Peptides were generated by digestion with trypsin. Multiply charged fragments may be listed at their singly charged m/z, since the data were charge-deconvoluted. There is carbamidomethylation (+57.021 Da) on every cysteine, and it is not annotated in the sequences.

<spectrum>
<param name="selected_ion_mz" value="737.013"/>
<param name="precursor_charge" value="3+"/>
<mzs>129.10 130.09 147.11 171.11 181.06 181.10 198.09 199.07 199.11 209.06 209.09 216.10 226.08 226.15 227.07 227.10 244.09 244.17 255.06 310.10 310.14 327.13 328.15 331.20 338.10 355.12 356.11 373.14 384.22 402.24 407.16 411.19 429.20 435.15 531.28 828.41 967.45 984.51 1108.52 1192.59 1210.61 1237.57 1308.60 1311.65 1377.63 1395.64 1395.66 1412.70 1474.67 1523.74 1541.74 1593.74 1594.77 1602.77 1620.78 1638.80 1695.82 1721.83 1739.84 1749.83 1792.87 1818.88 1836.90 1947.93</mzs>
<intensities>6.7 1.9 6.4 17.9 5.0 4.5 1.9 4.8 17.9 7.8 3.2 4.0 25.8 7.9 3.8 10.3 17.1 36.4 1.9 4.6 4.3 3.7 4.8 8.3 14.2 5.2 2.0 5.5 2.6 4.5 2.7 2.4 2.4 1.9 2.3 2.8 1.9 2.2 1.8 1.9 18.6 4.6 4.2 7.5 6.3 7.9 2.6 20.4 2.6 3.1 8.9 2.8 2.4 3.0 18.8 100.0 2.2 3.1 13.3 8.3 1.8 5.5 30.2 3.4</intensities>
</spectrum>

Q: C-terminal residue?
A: K, that is, lysine.

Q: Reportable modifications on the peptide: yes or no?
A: None.

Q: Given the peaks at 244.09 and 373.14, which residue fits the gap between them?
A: The spacing comes out at 129.05. That corresponds to glutamate (E), residue mass 129.04.

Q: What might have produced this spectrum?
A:
1. ENEPTPETTPERPAEEASPK (prob. 0.99)

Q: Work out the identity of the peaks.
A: y1-H2O 129.10; y1-NH3 130.09; y1 147.11; PT-CO internal 171.11; PT-H2O internal 181.10; PT internal 199.11; EP-H2O internal 209.09; a2 216.10; b2-H2O 226.08; y2-H2O 226.15; b2-NH3 227.07; EP internal 227.10; b2 244.09; y2 244.17; EPT-H2O internal 310.14; EPT internal 328.15; y3 331.20; b3-H2O 355.12; b3-NH3 356.11; b3 373.14; y4-H2O 384.22; y4 402.24; TPET internal 429.20; y5 531.28; y8 828.41; y9 984.51; y11-H2O 1192.59; y11 1210.61; y12 1311.65; y13 1412.70; y14-H2O 1523.74; y14 1541.74; y15-H2O 1620.78; y15 1638.80; y16-H2O 1721.83; y16 1739.84; y17-H2O 1818.88; y17 1836.90; y18-H2O 1947.93

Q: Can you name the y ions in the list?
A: y1, y2, y3, y4, y5, y8, y9, y11, y12, y13, y14, y15, y16 and y17.

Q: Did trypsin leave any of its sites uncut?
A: No.

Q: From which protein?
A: Serine/threonine-protein phosphatase 4 regulatory subunit 2 (LOC118267653, A0A9R0EIX6, Spodoptera frugiperda), residues 414 to 433.

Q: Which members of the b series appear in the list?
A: b2 and b3.